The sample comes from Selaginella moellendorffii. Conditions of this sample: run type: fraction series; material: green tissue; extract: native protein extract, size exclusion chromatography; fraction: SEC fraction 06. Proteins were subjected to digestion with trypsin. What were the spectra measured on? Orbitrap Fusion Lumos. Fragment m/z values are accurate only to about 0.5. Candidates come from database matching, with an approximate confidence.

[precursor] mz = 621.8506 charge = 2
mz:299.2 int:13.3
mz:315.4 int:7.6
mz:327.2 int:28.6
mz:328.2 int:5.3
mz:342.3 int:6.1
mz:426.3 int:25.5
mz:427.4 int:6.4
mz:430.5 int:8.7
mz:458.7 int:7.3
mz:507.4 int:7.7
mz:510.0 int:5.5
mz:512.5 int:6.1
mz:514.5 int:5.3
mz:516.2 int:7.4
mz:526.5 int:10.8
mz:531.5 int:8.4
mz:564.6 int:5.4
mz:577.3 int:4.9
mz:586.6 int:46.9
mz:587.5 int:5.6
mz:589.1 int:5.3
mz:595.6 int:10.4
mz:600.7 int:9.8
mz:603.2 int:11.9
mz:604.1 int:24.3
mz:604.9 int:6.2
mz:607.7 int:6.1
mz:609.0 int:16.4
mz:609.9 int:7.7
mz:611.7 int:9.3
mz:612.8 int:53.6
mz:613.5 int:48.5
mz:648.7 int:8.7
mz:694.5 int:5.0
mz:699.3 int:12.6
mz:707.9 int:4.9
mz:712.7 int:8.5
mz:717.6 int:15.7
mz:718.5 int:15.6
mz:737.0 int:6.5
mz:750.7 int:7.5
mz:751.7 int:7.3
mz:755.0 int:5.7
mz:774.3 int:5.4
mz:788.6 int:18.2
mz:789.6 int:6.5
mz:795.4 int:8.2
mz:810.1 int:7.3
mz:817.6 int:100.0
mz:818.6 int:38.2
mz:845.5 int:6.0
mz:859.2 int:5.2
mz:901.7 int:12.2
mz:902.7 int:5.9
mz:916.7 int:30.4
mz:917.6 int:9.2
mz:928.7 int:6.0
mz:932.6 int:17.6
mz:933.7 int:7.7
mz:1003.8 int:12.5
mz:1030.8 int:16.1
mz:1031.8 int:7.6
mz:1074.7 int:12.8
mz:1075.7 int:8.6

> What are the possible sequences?
VIEIAVSTDPAK
Certainty: near certain
Next best: nothing close

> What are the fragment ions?
ion	m/z
y_3	315.4
y_4	430.5
y_5	531.5
y_7	717.6
y_8	788.6
y_9	901.7
y_10	1030.8
b_3	342.3
b_5	526.5
b_9	928.7
y_5-NH3	514.5
precursor-H2O++	612.8
y_8 iso1	789.6
y_9 iso1	902.7
y_10 iso1	1031.8

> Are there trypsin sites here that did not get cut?
No missed cleavages.

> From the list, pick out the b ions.
b3, b5 and b9.